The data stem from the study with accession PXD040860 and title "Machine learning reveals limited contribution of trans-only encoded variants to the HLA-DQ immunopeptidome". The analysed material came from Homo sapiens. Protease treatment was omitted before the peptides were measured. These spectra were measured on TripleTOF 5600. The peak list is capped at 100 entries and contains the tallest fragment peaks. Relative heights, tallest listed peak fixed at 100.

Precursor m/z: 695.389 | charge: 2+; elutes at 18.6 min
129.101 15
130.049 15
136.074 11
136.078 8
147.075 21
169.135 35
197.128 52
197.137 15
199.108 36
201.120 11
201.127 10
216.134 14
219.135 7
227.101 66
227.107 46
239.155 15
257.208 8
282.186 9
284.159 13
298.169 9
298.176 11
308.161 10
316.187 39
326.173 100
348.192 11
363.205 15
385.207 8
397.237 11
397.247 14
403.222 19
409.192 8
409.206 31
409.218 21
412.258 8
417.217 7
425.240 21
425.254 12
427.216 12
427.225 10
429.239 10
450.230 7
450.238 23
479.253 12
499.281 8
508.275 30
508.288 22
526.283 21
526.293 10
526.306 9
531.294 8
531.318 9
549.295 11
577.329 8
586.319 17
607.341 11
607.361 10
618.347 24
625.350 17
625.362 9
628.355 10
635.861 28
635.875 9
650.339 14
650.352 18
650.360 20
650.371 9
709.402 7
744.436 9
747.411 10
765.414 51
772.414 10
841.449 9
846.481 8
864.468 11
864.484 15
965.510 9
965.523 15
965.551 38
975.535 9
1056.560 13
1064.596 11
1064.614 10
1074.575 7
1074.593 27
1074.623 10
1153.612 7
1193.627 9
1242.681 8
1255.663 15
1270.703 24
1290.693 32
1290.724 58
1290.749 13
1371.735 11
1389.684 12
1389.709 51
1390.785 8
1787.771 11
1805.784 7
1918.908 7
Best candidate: VPEVTVFSKSPVT
Reliability: 0.99
Formula: C64H104N14O20 | Monoisotopic mass: 1388.7551 Da | Intensity explained: 54% | Bond coverage: 12 of 12 | Protein: HLA class II histocompatibility antigen, DQ alpha 1 chain (HLA-DQA1, P01909) | Residues: 111-123 | Species: Homo sapiens | Order not fixed by the main ion series: none
Annotated peaks: a2 169.135, b2 197.128, internal-PE-28 199.108, y2-18 201.120, internal-SK 216.134, y2 219.135, internal-PE 227.101, internal-SPV 284.159, a3 298.176, b3-18 308.161, y3 316.187, b3 326.173, internal-TVF 348.192, internal-FSK 363.205, y4-18 385.207, a4 397.247, y4 403.222, internal-KSPV 412.258, b4 425.240, internal-PEVT 427.216, internal-EVTV 429.239, internal-FSKS 450.238, b5-18 508.275, b5 526.283, y5 531.318, b11-18^2 577.329, b11^2 586.319, b6-18 607.341, y6 618.347, b6 625.350, b12^2 635.861, a7 744.436, y7-18 747.411, y7 765.414, b7 772.414, b8-18 841.449, y8-18 846.481, y8 864.484, y9 965.523, b10-18 1056.560, y10 1064.596, b10 1074.575, b11-18 1153.612, y11 1193.627, b12 1270.703, y12 1290.693